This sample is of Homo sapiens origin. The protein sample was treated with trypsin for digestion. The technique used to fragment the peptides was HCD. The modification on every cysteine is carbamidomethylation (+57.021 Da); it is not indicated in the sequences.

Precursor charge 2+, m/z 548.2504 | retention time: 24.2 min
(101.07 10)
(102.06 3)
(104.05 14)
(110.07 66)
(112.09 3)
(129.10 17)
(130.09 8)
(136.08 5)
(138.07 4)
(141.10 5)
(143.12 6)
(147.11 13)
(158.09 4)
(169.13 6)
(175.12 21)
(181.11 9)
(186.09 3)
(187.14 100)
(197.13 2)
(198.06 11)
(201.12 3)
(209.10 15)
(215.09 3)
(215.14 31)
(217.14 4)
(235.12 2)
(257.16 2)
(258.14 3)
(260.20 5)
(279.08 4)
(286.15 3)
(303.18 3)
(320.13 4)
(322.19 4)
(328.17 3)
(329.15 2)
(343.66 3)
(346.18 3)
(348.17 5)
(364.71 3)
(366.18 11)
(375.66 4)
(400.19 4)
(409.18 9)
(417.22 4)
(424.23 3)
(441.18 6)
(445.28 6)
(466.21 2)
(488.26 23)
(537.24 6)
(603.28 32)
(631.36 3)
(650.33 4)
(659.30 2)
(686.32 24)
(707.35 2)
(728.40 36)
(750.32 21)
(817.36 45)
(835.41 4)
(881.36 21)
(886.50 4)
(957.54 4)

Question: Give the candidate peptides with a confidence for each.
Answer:
1. TLMM[Oxidation]DANQR (confident)

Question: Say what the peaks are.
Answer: {"y(1) +R": 175.12, "y(2) +Q": 303.18, "y(3) +N": 417.22, "y(4) +A": 488.26, "y(5) +D": 603.28, "y(6) +M[Oxidation]": 750.32, "y(6)(2+)": 375.66, "y(7) +M": 881.36, "y(7)(2+)": 441.18, "b(2) +TL": 215.14, "b(3) +M": 346.18, "y(1)-17": 158.09, "y(2)-17": 286.15, "y(6)-64": 686.32, "y(6)-64(2+)": 343.66, "y(7)-64": 817.36, "y(7)-64(2+)": 409.18, "b(2)-18": 197.13, "b(3)-18": 328.17, "a(2)": 187.14, "int. AN": 186.09, "int. MM[Oxidation]": 279.08, "Imm-Q": 101.07, "Imm-M": 104.05, "Imm-R-17": 112.09}